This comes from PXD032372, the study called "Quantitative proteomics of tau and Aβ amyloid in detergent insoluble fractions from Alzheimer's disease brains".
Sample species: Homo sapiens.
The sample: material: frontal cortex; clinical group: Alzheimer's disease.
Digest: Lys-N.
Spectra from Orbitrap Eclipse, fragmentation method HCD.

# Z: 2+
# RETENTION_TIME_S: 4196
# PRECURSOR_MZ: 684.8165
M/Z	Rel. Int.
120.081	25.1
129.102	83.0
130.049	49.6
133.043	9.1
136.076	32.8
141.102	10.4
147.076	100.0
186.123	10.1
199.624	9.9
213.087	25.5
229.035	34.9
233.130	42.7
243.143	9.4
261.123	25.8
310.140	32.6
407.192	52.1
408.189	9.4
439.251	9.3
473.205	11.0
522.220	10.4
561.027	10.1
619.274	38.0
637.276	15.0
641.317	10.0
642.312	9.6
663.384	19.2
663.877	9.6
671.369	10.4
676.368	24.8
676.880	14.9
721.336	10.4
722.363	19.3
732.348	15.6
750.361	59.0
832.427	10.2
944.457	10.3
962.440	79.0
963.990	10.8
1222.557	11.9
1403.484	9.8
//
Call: (cam)-KGC(cam)SFLPDPYQ
Confidence: possible
Other possibilities: K(cam)GC(cam)SFLPDPYQ (unlikely)
Fragment assignments (best match): 147.076 (y1); 962.440 (b8); 750.361 (b6); 407.192 (y3); 130.049 (y1-NH3); 233.130 (internal-PY-CO); 619.274 (y5); 136.076 (imm. Y); 310.140 (y2); 261.123 (internal-PY); 213.087 (internal-PD); 120.081 (imm. F); 722.363 (a6); 637.276 (b5); 1222.557 (b10); 473.205 (internal-PDPY); 522.220 (y4); 186.123 (b1); 243.143 (b2); 133.043 (imm. C(cam))